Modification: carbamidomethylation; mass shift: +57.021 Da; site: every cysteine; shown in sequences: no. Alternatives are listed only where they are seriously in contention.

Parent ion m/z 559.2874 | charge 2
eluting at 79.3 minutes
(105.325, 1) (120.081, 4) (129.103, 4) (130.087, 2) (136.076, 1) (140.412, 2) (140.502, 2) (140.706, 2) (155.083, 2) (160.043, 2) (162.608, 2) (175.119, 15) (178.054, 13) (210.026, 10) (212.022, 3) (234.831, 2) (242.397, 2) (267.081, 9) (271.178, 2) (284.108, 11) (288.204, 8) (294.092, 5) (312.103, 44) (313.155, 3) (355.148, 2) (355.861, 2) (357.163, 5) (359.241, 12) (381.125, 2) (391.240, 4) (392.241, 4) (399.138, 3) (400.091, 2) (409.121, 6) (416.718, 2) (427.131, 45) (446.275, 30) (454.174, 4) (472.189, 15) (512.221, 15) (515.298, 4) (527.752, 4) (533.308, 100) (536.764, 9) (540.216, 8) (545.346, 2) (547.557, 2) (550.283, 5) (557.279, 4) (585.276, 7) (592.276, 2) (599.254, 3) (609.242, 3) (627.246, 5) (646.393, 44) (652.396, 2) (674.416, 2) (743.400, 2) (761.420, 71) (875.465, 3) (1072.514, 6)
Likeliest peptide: CK[Crotonyl]DISSALR (confidence 90%)
Elemental formula: C46H80N14O16S
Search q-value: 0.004
Protein match: Ribonuclease inhibitor (RNH1, P13489)
Protein's organism: Homo sapiens
Neutral mass: 1116.560 Da
Annotation: 533.308 (y5) | 761.420 (y7) | 646.393 (y6) | 446.275 (y4) | 175.119 (y1) | 472.189 (b3) | 359.241 (y3) | 288.204 (y2) | 585.276 (b4) | 357.163 (b2) | 550.283 (precursor-H2O++) | 557.279 (a4) | 515.298 (y5-H2O) | 454.174 (b3-H2O) | 271.178 (y2-NH3)

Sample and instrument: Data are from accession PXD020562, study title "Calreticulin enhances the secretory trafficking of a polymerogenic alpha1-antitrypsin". organism=Homo sapiens. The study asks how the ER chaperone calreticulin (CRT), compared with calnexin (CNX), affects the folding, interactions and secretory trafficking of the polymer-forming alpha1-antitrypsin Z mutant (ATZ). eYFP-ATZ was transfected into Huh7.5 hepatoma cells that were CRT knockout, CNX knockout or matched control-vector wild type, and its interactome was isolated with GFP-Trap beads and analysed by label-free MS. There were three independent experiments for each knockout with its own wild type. Experimental condition: strain: Huh7.5; material: hepatoma cells; treatment: transfected with eYFP-ATZ; extract: GFP-Trap pull-down of eYFP-ATZ. The protease here was trypsin. Peptide fragmentation: HCD.